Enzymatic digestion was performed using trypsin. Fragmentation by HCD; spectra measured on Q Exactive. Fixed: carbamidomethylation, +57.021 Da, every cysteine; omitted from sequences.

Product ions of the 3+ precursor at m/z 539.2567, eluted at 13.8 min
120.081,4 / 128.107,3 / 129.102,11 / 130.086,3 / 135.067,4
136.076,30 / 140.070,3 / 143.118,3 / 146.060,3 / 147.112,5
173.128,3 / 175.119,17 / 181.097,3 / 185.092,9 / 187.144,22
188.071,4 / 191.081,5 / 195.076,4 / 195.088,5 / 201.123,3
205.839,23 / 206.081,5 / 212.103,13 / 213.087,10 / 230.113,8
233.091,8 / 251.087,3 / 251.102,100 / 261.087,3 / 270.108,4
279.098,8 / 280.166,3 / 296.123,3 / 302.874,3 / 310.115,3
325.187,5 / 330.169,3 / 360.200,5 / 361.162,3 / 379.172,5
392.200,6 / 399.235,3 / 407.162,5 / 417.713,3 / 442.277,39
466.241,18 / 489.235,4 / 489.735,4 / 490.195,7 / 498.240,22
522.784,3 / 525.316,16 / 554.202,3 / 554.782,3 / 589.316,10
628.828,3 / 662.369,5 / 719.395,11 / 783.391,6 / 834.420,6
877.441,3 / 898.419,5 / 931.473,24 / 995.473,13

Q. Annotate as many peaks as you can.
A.
136.076	imm. Y
175.119	y1
185.092	int. PD-CO
195.088	int. GH
212.103	int. QT-H2O
213.087	int. PD
230.113	int. QT
251.102	a2
261.087	b2-H2O
270.108	int. PDG
279.098	b2
310.115	int. DGH
360.200	y7-CH4SO^2
392.200	y7^2
442.277	y4
466.241	y9-CH4SO^2
489.235	y9-H2O^2
489.735	y9-H2O^2+i
490.195	b4-H2O
498.240	y9^2
522.784	y10-CH4SO^2
525.316	y5-CH4SO
554.202	int. PDGHM(+15.99)
554.782	y10^2
589.316	y5
662.369	y6-CH4SO
719.395	y7-CH4SO
783.391	y7
834.420	y8-CH4SO
898.419	y8
931.473	y9-CH4SO
995.473	y9

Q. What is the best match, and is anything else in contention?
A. DYQTLPDGHM(+15.99)PAVR [0.99]

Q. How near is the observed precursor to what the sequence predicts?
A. Calculated m/z: 539.2560; error: +1.4 ppm.

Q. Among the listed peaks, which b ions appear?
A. b2.

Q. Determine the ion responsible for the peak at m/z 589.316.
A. m/z 589.316 represents y5, namely the last 5 residues (MPAVR), charge 1+.